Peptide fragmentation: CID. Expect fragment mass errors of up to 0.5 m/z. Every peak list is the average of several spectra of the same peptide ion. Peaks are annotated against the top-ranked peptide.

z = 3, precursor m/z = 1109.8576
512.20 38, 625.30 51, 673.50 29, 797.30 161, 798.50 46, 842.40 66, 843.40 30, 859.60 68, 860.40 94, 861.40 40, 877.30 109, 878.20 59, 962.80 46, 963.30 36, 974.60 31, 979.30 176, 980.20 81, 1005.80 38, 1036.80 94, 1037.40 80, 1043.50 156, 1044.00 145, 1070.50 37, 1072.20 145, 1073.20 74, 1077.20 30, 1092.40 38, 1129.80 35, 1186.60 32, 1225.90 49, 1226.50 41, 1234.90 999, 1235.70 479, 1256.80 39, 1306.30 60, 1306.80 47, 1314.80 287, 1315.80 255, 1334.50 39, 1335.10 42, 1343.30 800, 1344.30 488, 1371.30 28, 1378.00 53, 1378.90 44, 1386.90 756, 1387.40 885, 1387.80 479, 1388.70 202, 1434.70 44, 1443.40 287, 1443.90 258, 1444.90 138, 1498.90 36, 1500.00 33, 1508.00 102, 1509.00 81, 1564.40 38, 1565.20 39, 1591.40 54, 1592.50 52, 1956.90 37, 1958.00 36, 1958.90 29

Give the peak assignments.
673.50: y(6), 797.30: y(14)++, 860.40: b(8), 861.40: b(8) 13C, 877.30: y(15)++, 974.60: y(9), 979.30: y(17)++, 1036.80: y(18)++, 1037.40: y(28)-H2O+++, 1043.50: y(28)+++, 1070.50: b(10), 1072.20: y(19)++, 1129.80: y(20)++, 1234.90: y(22)++ or b(22)++, 1256.80: b(12), 1314.80: y(23)++, 1343.30: y(24)++, 1386.90: y(25)++, 1443.40: y(26)++, 1508.00: y(27)++, 1564.40: y(28)++, 1591.40: b(29)++, 1956.90: y(17), 1958.00: y(17) 13C

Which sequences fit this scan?
#1 VTLELSGC(cam)PIDADGFC(cam)PMDKFDSVLNEAVK (high)

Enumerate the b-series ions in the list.
b8, b10, b12 and b29.

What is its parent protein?
Glucose-1-phosphatase (agp, P19926), residues 384 to 413.

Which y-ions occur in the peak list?
y6, y9, y14, y15, y17, y18, y19, y20, y23, y24, y25, y26, y27 and y28.